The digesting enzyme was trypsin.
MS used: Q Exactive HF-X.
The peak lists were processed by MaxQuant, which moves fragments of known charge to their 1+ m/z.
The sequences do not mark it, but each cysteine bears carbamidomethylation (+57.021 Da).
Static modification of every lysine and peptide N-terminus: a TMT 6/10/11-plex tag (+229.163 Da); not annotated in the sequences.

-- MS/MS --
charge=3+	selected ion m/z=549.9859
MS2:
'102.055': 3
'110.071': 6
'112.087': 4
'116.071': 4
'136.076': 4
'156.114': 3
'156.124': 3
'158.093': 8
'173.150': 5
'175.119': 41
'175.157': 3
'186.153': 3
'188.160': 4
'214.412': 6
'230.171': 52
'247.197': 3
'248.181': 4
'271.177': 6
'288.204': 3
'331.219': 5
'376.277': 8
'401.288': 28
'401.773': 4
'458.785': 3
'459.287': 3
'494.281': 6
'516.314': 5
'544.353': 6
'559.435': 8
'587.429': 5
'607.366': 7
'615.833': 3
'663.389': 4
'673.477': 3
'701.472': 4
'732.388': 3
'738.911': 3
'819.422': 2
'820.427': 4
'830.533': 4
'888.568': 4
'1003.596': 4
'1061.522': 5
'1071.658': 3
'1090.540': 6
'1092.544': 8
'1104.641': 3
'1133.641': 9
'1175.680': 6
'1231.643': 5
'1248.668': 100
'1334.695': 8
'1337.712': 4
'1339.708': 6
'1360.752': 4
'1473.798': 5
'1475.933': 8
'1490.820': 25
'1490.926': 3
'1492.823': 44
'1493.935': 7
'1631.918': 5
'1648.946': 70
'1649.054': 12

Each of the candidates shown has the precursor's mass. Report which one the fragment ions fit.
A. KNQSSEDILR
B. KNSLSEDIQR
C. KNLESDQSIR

Choice A (KNQSSEDILR).

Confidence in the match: 99%
Fragment matches: 102.055 is Imm-E, 112.087 is Imm-R-NH3, 158.093 is y1-NH3, 175.119 is y1, 230.171 is whole tag, 271.177 is y2-NH3, 288.204 is y2, 401.288 is y3, 458.785 is b4++, 516.314 is y4, 559.435 is a1, 587.429 is b1, 673.477 is a2, 701.472 is b2, 732.388 is y6, 819.422 is y7, 1003.596 is b5, 1061.522 is y9, 1360.752 is b8